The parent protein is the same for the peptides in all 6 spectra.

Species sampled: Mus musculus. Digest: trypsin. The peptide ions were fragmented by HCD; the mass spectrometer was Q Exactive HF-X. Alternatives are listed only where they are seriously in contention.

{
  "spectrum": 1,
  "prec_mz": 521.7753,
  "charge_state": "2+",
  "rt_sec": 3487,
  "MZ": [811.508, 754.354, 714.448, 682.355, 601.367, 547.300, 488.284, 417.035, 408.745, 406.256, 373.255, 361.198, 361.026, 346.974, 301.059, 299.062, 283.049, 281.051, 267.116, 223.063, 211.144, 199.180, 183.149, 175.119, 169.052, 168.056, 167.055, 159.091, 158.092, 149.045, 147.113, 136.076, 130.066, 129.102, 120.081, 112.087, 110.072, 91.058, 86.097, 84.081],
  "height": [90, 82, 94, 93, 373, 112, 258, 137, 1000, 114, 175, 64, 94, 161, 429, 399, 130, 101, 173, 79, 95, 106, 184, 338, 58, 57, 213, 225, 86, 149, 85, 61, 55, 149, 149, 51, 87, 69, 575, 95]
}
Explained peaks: 175.119 is y1 +R, 361.198 is y2 +W, 547.300 is y4 +SV, 408.745 is y6^2 +IR, 682.355 is b6, 158.092 is y1-NH3, 86.097 is Imm-L/I, 112.087 is Imm-R-NH3, 159.091 is Imm-W
Potential peptides: {"[-17.0265]-QDIRSVWR": 0.98}

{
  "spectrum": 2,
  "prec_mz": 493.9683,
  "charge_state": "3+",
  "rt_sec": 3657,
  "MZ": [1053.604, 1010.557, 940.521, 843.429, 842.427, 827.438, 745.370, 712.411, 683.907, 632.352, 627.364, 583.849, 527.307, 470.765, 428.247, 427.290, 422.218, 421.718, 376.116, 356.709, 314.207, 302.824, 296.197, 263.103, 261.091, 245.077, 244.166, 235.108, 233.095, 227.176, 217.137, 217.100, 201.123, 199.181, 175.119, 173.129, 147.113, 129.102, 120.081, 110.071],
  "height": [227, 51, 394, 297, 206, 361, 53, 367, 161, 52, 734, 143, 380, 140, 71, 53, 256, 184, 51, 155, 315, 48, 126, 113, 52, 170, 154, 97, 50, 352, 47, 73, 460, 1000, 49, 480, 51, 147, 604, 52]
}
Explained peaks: 147.113 is y1 +K, 244.166 is y2 +P, 428.247 is y4 +PS, 712.411 is y6 +QR, 356.709 is y6^2, 827.438 is y7 +D, 940.521 is y8 +L, 470.765 is y8^2, 1053.604 is y9 +L, 527.307 is y9^2, 583.849 is y10^2 +L, 627.364 is y11^2 +S, 683.907 is y12^2 +L, 227.176 is b2 +LL, 314.207 is b3 +S, 427.290 is b4 +L, 129.102 is y1-H2O, 296.197 is b3-H2O, 199.181 is a2, 173.129 is internal LS-CO, 201.123 is internal LS
Potential peptides: {"LLSLLLDQRPSPK": 0.99}

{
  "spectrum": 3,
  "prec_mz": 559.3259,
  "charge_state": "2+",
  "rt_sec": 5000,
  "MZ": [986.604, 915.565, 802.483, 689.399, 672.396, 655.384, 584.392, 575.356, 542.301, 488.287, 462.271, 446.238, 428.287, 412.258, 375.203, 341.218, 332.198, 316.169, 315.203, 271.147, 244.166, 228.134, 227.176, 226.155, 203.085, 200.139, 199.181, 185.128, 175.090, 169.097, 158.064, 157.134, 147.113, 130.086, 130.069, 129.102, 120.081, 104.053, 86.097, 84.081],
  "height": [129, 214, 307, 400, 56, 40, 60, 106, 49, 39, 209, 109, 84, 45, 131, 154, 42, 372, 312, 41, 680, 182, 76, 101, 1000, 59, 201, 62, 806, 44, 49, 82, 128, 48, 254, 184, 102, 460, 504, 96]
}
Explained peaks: 147.113 is y1 +K, 244.166 is y2 +P, 315.203 is y3 +A, 462.271 is y4 +F, 575.356 is y5 +I, 689.399 is y6 +N, 802.483 is y7 +L, 915.565 is y8 +L, 986.604 is y9 +A, 203.085 is b2 +MA, 316.169 is b3 +L, 129.102 is y1-H2O, 130.086 is y1-NH3, 226.155 is y2-H2O, 175.090 is a2, 157.134 is internal AL-CO, 169.097 is internal AP, 185.128 is internal AL, 199.181 is internal LL-CO, 200.139 is internal LN-CO, 227.176 is internal LL, 228.134 is internal LN, 332.198 is internal IFA, 341.218 is internal LLN, 375.203 is internal NIF, 412.258 is internal ALLN, 446.238 is internal NIFA, 488.287 is internal LNIF, 84.081 is Imm-K-NH3, 86.097 is Imm-L/I, 104.053 is Imm-M, 120.081 is Imm-F
Potential peptides: {"MALLNIFAPK": 0.99}

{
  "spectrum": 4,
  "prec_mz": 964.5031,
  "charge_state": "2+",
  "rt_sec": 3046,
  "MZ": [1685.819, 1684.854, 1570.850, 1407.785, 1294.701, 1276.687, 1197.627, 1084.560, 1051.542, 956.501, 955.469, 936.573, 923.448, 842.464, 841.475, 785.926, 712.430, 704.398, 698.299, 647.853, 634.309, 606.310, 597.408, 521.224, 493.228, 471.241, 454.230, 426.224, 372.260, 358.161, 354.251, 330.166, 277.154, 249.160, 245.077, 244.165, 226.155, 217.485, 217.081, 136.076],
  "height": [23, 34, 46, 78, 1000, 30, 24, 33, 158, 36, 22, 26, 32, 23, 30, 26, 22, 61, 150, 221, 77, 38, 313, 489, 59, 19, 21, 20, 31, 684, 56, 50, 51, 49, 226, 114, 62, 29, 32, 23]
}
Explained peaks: 244.165 is y2 +PK, 372.260 is y3 +K, 597.408 is y5 +PK, 712.430 is y6 +D, 841.475 is y7 +E, 956.501 is y8 +D, 1084.560 is y9 +Q, 1294.701 is y11 +PL, 647.853 is y11^2, 1407.785 is y12 +I, 704.398 is y12^2, 1570.850 is y13 +Y, 785.926 is y13^2, 842.464 is y14^2 +I, 245.077 is b2 +DE, 358.161 is b3 +I, 521.224 is b4 +Y, 634.309 is b5 +I, 1684.854 is b14, 226.155 is y2-H2O, 354.251 is y3-H2O, 1276.687 is y11-H2O, 955.469 is b8-NH3, 217.081 is a2, 330.166 is a3, 493.228 is a4, 606.310 is a5, 249.160 is internal IY-CO, 277.154 is internal IY, 454.230 is internal PLQD, 698.299 is internal PLQDED, 136.076 is Imm-Y
Potential peptides: {"DEIYIPLQDEDPKKPK": 0.99}

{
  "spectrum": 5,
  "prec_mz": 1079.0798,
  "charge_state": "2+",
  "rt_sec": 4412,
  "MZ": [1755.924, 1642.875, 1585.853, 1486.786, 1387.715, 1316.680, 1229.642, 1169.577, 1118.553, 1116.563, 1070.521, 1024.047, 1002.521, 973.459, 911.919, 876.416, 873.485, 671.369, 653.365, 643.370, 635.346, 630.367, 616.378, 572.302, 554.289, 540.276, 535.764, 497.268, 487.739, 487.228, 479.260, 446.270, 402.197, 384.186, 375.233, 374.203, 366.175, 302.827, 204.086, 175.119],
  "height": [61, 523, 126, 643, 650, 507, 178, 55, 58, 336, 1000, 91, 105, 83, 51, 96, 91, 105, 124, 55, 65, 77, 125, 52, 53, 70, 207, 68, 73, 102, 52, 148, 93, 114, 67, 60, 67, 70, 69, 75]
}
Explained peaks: 175.119 is y1 +R, 375.233 is y3 +TV, 446.270 is y4 +A, 616.378 is y6 +GI, 873.485 is y8 +QE, 1002.521 is y9 +E, 1116.563 is y10 +N, 1229.642 is y11 +I, 1316.680 is y12 +S, 1387.715 is y13 +A, 1486.786 is y14 +V, 1585.853 is y15 +V, 1642.875 is y16 +G, 402.197 is b5, 572.302 is b7 +IG, 671.369 is b8 +V, 384.186 is b5-H2O, 497.268 is b6-H2O, 554.289 is b7-H2O, 653.365 is b8-H2O, 374.203 is a5
Potential peptides: {"GISGSIGVVASINEQEGIATVR": 0.99}

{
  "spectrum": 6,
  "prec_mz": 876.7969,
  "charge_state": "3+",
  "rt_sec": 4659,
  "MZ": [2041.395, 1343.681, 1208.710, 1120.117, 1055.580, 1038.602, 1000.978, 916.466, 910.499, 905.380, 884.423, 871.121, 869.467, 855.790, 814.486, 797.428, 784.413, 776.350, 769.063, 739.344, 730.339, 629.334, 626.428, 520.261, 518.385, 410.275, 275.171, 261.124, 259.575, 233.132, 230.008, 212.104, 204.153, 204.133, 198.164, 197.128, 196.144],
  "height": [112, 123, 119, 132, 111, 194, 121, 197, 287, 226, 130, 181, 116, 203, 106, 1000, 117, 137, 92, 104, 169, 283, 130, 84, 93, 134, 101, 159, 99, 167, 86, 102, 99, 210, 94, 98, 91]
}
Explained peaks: 204.133 is y2 +GK, 275.171 is y3 +A, 629.334 is y6 +PWA, 797.428 is y8 +PA, 910.499 is y9 +I, 1038.602 is y10 +K, 1208.710 is y12 +GL, 1055.580 is y20^2, 1120.117 is y21^2 +E, 261.124 is b2 +M[+15.9949]L, 776.350 is b6, 905.380 is b7 +E, 739.344 is b13^2, 916.466 is b16^2 +LKI, 197.128 is b2-CH4SO, 730.339 is b13-H2O^2, 233.132 is a2, 871.121 is p-NH3^3, 410.275 is internal KIPA
Potential peptides: {"M[+15.9949]LEEKEEPGFLTGLKIPAPWAAGK": 0.99}

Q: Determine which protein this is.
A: HECT domain E3 ubiquitin protein ligase 4 (Hectd4, E9Q2E4).